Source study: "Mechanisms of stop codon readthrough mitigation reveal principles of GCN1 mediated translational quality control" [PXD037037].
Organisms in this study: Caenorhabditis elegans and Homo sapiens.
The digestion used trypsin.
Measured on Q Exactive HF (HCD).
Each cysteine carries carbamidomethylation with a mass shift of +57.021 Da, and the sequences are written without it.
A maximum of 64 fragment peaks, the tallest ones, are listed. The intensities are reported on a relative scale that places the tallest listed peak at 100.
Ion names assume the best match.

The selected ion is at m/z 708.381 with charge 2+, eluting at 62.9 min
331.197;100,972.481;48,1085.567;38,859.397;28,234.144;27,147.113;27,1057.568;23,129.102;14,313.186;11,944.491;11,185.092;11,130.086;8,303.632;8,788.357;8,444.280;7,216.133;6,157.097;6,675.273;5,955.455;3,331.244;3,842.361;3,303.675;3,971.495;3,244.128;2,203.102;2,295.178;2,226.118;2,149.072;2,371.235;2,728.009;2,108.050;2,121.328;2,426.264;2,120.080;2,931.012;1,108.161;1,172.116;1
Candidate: no peptide assigned
Neutral mass: 1414.747 Da